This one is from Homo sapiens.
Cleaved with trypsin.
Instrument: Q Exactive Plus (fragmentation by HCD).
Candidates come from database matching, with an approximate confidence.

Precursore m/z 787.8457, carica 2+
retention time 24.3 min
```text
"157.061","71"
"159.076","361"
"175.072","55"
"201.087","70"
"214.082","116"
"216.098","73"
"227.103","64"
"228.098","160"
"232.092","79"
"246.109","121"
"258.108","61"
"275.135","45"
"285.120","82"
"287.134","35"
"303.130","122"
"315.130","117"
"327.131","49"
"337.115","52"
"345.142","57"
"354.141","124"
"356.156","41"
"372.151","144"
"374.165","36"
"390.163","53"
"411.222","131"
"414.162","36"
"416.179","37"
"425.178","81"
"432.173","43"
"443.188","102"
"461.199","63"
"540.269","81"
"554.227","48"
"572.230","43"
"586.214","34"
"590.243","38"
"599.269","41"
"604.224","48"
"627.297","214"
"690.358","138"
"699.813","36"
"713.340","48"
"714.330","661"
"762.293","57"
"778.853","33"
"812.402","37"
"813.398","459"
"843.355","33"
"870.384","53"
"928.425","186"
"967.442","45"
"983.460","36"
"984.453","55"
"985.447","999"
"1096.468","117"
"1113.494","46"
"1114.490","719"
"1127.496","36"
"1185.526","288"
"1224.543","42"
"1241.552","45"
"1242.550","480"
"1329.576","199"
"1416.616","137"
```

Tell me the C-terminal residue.
The residue is proline (P).

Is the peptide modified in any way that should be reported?
Yes, the peptide carries a heavy SILAC label on R14.

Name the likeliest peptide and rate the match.
SASSGAEGDVSSER(+10)EP
Assignment confidence: 99%

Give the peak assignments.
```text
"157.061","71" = int(SS-H2O)
"159.076","361" = b2
"175.072","55" = int(SS)
"201.087","70" = int(AE)
"214.082","116" = int(SSG-H2O)
"216.098","73" = int(SGA)
"227.103","64" = y2-H2O
"228.098","160" = b3-H2O
"232.092","79" = int(SSG)
"246.109","121" = b3
"258.108","61" = int(GAE)
"275.135","45" = ?
"285.120","82" = ?
"287.134","35" = ?
"303.130","122" = int(ASSG)
"315.130","117" = b4-H2O
"327.131","49" = ?
"337.115","52" = ?
"345.142","57" = int(SGAE)
"354.141","124" = ?
"356.156","41" = ?
"372.151","144" = b5-H2O
"374.165","36" = ?
"390.163","53" = b5
"411.222","131" = y3
"414.162","36" = ?
"416.179","37" = ?
"425.178","81" = ?
"432.173","43" = ?
"443.188","102" = b6-H2O
"461.199","63" = b6
"540.269","81" = y4
"554.227","48" = ?
"572.230","43" = b7-H2O
"586.214","34" = ?
"590.243","38" = b7
"599.269","41" = ?
"604.224","48" = ?
"627.297","214" = y5
"690.358","138" = ?
"699.813","36" = ?
"713.340","48" = ?
"714.330","661" = y6
"762.293","57" = b9
"778.853","33" = ?
"812.402","37" = ?
"813.398","459" = y7
"843.355","33" = b10-H2O
"870.384","53" = ?
"928.425","186" = y8
"967.442","45" = y9-H2O
"983.460","36" = ?
"984.453","55" = ?
"985.447","999" = y9
"1096.468","117" = ?
"1113.494","46" = ?
"1114.490","719" = y10
"1127.496","36" = ?
"1185.526","288" = y11
"1224.543","42" = y12-H2O
"1241.552","45" = ?
"1242.550","480" = y12
"1329.576","199" = y13
"1416.616","137" = y14
```

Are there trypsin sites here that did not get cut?
The peptide contains none.

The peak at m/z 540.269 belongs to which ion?
The ion observed at m/z 540.269 is y4. It represents the last 4 residues (EREP), charge 1+.

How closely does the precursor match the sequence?
The calculated value is m/z 787.8438, and the resulting error is +2.4 ppm.